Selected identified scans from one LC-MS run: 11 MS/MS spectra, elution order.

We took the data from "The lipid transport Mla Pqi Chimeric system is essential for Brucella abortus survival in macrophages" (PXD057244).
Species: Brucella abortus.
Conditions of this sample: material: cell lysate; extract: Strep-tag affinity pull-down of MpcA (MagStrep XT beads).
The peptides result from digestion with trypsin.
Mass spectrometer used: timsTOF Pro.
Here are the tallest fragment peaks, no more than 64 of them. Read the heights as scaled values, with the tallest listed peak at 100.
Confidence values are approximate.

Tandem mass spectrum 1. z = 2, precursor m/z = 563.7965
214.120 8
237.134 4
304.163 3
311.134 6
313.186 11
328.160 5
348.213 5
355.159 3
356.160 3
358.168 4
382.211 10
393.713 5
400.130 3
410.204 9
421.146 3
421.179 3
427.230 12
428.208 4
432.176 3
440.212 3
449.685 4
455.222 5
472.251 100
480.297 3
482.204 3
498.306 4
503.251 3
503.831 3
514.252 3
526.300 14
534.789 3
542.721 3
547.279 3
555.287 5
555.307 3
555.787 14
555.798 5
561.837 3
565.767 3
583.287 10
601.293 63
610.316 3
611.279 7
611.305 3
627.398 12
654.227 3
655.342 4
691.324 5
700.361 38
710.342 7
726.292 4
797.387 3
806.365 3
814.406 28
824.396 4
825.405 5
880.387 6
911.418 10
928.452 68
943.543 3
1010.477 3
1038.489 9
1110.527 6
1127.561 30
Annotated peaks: 472.251 is y4; 928.452 is y8; 601.293 is y5; 700.361 is y6; 814.406 is y7; 526.300 is b5; 427.230 is b4; 313.186 is b3; 911.418 is y8-NH3; 583.287 is y5-H2O; 410.204 is b4-NH3; 214.120 is int. VN; 455.222 is y4-NH3; 328.160 is int. VNN; 555.287 is precursor-NH3^2; 498.306 is a5; 358.168 is y3-NH3; 655.342 is b6; 440.212 is int. NVEP; 1010.477 is y9-NH3; 797.387 is y7-NH3; 304.163 is y2
Best hit: VVNNVEPAER (prob. 99%)
Bonds covered: 6 of 9; Measured neutral mass: 1125.578 Da

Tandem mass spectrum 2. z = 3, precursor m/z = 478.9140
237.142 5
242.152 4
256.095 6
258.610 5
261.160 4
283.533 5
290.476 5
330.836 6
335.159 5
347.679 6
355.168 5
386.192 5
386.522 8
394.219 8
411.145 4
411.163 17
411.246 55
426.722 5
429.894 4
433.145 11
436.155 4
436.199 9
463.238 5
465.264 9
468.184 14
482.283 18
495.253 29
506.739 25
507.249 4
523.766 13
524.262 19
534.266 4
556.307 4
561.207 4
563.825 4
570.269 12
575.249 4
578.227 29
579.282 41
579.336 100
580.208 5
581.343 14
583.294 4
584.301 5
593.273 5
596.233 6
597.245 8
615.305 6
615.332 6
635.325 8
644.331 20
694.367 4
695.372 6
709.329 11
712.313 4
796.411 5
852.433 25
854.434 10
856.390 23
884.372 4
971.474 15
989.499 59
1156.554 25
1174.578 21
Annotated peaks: 579.336 is y5; 989.499 is y9; 411.246 is y3; 579.282 is y11-NH3^2; 495.253 is y9^2; 1156.554 is y11-H2O; 852.433 is y8; 856.390 is b8; 1174.578 is y11; 644.331 is y12^2; 482.283 is y4; 411.163 is int. HGTD; 971.474 is y9-H2O; 523.766 is y10^2; 465.264 is y4-NH3; 394.219 is y3-NH3; 635.325 is y12-H2O^2; 347.679 is y6^2; 426.722 is y8^2; 261.160 is b2; 242.152 is int. LQ; 694.367 is y6; 583.294 is b5
Best hit: FLQGHGTDPAHVR (prob. 99%)
Bonds covered: 9 of 12; Measured neutral mass: 1433.720 Da

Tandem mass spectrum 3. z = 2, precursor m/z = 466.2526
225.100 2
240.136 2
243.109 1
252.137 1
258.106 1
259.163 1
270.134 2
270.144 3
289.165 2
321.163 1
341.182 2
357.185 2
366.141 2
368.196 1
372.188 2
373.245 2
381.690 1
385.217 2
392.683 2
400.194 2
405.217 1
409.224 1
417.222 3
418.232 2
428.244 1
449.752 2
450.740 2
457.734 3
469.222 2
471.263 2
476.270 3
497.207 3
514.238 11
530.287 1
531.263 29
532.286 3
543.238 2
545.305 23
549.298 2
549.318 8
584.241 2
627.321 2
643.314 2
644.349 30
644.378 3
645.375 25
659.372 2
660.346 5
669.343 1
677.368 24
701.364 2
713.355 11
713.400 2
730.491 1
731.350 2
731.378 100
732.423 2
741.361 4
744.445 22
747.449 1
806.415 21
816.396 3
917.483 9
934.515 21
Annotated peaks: 731.378 is y6; 644.349 is y5; 531.263 is y4; 514.238 is y4-NH3; 417.222 is y3; 270.144 is b3-H2O; 457.734 is precursor-NH3^2; 627.321 is y5-NH3; 357.185 is y6-H2O^2; 289.165 is y2; 400.194 is y3-NH3; 243.109 is int. NQ
Best hit: SLSLNQNR (prob. 99%)
Bonds covered: 5 of 7; Measured neutral mass: 930.491 Da

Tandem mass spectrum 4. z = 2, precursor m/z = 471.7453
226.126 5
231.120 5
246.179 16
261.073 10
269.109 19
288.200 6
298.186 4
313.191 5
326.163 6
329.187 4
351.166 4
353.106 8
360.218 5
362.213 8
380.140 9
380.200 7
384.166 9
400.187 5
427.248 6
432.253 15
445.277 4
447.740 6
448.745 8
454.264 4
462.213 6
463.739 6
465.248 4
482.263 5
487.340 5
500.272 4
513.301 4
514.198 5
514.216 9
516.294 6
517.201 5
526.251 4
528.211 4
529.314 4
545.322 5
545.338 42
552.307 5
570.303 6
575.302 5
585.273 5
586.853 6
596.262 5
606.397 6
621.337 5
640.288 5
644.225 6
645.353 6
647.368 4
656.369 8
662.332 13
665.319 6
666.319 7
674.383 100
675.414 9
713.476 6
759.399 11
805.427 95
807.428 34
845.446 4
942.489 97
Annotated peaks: 674.383 is y6; 805.427 is y7; 545.338 is y5; 269.109 is b2; 432.253 is y4; 380.140 is b3-H2O; 656.369 is y6-H2O; 288.200 is y2; 329.187 is y6-NH3^2
Best hit: HMEIGSIR (prob. 99%)
Bonds covered: 5 of 7; Measured neutral mass: 941.476 Da

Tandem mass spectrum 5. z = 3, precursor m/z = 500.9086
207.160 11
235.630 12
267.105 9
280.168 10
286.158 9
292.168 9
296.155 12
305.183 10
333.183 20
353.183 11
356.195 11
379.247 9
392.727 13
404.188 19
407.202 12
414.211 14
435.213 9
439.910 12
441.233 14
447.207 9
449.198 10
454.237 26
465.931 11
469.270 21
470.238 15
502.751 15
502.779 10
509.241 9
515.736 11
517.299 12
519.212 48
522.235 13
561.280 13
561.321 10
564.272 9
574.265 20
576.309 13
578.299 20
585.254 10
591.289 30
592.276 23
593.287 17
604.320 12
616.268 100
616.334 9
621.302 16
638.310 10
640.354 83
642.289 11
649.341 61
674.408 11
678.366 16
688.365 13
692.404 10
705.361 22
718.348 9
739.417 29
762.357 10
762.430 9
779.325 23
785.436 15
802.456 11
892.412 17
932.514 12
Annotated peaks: 616.268 is y5; 519.212 is y4; 591.289 is b5-H2O; 454.237 is b4-H2O; 779.325 is y6; 592.276 is b5-NH3; 705.361 is b6-NH3; 404.188 is y3; 892.412 is y7; 414.211 is int. HIY; 353.183 is b6-NH3^2
Best hit: QTLEHIYPDNDR (prob. 90%)
Bonds covered: 5 of 11; Measured neutral mass: 1499.704 Da
Apparently also in the isolation window: ALHAQGAIVGLHGTR (3+, m/z 500.95): 578.299 is b6; 640.354 is y6; 649.341 is b7; 739.417 is y7

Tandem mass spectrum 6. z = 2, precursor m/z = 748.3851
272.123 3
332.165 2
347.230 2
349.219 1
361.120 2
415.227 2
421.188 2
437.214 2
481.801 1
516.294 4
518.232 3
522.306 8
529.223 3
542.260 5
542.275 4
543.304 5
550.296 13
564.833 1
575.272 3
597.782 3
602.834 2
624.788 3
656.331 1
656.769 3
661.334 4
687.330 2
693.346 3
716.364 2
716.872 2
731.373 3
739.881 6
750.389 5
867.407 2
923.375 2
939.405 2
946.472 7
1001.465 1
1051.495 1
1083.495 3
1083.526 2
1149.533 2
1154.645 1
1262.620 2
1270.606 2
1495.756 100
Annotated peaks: 1495.756 is precursor; 550.296 is b5; 522.306 is a5; 946.472 is y9; 542.260 is y10^2; 575.272 is b11^2; 347.230 is y3; 1262.620 is b12; 1083.526 is y10; 1149.533 is b11
Best hit: LLADHPAC[Carbamidomethyl]AEALSK (prob. 90%)
Bonds covered: 4 of 13; Measured neutral mass: 1494.756 Da

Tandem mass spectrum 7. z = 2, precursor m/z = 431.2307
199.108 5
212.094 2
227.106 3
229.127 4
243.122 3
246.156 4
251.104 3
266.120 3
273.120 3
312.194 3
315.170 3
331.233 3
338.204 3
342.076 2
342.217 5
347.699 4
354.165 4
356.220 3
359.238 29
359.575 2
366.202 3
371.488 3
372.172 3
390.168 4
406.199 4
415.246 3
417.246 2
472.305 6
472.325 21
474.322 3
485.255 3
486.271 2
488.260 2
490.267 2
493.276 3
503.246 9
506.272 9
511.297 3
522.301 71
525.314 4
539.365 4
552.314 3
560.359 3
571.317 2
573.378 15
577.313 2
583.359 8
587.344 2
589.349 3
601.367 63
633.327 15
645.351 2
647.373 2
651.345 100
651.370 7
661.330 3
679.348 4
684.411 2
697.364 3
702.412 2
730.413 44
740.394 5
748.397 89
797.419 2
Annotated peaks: 601.367 is y5; 730.413 is y6; 359.238 is y3; 472.325 is y4; 583.359 is y5-H2O; 342.217 is y3-NH3; 229.127 is y2-NH3; 246.156 is y2; 356.220 is int. ELI
Best hit: MEELIAR (prob. 99%)
Bonds covered: 5 of 6; Measured neutral mass: 860.447 Da
Apparently also in the isolation window: IPEYIAR (2+, m/z 431.24): 503.246 is b4; 522.301 is y4; 651.345 is y5; 748.397 is y6

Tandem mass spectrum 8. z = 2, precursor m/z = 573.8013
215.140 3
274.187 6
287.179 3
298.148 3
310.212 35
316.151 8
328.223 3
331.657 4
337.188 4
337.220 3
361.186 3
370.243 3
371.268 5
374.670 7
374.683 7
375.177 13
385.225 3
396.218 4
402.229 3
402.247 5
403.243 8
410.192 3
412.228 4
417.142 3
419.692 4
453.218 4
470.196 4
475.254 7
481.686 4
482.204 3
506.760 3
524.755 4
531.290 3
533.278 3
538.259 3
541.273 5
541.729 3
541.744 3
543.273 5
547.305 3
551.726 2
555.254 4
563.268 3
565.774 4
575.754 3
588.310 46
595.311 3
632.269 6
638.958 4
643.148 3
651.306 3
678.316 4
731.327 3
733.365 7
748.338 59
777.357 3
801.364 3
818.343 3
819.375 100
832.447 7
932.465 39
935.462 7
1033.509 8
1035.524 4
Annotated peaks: 819.375 is y8; 748.338 is y7; 588.310 is y6; 932.465 is y9; 310.212 is b3-H2O; 1033.509 is y10; 374.670 is y7^2; 274.187 is y2; 402.247 is y4; 541.273 is b5-H2O; 531.290 is y5; 385.225 is y4-NH3; 410.192 is y8^2; 215.140 is b2; 328.223 is b3; 731.327 is y7-NH3; 801.364 is y8-H2O
Best hit: LTIAC[Carbamidomethyl]GEGAVR (prob. 99%)
Bonds covered: 8 of 10; Measured neutral mass: 1145.588 Da

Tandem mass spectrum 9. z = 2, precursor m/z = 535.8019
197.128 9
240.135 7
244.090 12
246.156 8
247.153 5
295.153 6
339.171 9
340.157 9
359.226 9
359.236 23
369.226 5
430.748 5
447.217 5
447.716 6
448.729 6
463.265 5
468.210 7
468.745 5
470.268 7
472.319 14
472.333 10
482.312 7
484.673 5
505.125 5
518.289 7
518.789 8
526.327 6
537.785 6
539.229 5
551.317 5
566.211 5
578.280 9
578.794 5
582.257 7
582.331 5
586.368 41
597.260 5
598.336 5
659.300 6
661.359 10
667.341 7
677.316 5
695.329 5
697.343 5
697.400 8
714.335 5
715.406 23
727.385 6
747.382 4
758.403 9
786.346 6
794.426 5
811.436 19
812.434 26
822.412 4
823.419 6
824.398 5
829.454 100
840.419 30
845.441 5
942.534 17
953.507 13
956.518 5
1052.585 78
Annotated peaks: 829.454 is y7; 586.368 is y5; 812.434 is y7-NH3; 359.236 is y3; 715.406 is y6; 811.436 is y7-H2O; 942.534 is y8; 472.319 is y4; 244.090 is int. NE; 339.171 is b3-NH3; 246.156 is y2; 697.400 is y6-H2O; 468.210 is b4-NH3; 582.257 is b5-NH3; 463.265 is y8-NH3^2; 695.329 is b6-NH3
Best hit: QINENLIAR (prob. 99%)
Bonds covered: 7 of 8; Measured neutral mass: 1069.589 Da

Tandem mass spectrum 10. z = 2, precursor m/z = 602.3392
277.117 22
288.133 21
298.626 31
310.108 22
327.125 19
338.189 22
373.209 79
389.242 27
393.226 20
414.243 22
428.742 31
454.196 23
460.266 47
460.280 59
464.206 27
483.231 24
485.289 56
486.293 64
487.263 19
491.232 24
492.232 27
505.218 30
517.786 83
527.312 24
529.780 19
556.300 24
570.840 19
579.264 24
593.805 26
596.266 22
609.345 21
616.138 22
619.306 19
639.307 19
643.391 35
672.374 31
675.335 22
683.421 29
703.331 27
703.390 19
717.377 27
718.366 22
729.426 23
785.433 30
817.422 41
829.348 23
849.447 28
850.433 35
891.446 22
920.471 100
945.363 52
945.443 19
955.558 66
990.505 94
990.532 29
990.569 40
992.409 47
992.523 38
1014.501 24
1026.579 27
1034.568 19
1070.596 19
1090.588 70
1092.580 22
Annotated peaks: 920.471 is y8; 1090.588 is y10; 460.280 is y4; 849.447 is y7; 389.242 is y3
Best hit: IGLAM[Oxidation]IEALEK (prob. 90%)
Bonds covered: 5 of 10; Measured neutral mass: 1202.664 Da
Apparently also in the isolation window: LTGNFWLPEK (2+, m/z 602.82): 373.209 is y3; 486.293 is y4; 672.374 is y5; 990.505 is y8

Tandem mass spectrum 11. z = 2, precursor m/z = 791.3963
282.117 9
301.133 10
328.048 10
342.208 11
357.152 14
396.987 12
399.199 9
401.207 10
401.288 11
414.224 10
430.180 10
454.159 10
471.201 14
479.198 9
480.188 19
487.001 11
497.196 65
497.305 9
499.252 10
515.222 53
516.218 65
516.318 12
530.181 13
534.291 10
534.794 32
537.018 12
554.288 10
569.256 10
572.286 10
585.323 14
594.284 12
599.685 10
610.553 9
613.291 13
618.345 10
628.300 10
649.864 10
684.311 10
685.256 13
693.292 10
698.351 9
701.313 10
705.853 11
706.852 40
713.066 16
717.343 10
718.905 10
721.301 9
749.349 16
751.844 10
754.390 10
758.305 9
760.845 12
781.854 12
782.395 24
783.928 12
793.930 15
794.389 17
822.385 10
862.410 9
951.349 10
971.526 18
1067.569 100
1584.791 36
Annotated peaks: 1067.569 is y9; 515.222 is b6; 782.395 is precursor-H2O^2; 357.152 is int. GGQN; 516.318 is y4; 401.288 is y3; 705.853 is y12^2; 534.291 is y9^2; 282.117 is b4-H2O
Best hit: GGGQNTPPDLEDILR (prob. 90%)
Bonds covered: 4 of 14; Measured neutral mass: 1580.778 Da